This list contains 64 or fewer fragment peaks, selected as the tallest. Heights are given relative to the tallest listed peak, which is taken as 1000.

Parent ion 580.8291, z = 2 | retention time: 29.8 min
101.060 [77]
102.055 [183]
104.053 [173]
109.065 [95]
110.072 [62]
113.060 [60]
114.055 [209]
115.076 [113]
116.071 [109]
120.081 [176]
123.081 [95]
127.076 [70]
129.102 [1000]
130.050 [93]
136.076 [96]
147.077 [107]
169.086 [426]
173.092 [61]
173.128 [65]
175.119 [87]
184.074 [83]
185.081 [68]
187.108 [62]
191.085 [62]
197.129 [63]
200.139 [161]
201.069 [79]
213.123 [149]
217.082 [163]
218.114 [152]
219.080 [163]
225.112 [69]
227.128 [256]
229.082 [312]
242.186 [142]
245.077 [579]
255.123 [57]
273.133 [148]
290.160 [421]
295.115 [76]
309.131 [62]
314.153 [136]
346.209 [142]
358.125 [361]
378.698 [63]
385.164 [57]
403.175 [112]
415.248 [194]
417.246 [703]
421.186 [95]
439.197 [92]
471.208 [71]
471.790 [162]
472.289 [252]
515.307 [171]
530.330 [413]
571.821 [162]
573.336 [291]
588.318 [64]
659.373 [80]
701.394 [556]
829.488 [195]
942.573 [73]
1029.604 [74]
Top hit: MSLKQTPLSR
Est. probability: 99%
Modifications: none; Elemental formula: C49H89N15O15S; Calculated monoisotopic mass: 1159.6383 Da; Explained intensity: 26%; Backbone bonds with an ion: 7 of 9; Measured neutral mass: 1159.644 Da; Order not fixed by the main ion series: P7-S9
Fragment assignments:
  175.12 y(1) +R
  472.29 y(4) +PLS
  573.34 y(5) +T
  701.39 y(6) +Q
  829.49 y(7) +K
  415.25 y(7)^2+
  942.57 y(8) +L
  471.79 y(8)^2+
  1029.60 y(9) +S
  515.31 y(9)^2+
  219.08 b(2) +MS
  588.32 b(5) +LKQ
  201.07 b(2)-H2O
  314.15 b(3)-H2O
  191.09 a(2)
  571.82 precursor-H2O^2+
  104.05 imm M

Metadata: Species of origin: Mus musculus. Recorded for this sample: material: brain; strain: C57BL/KS; genotype: Lepr db/+; health: lean control; time: age 15 weeks. The samples were not digested with a protease. Acquired with HCD fragmentation.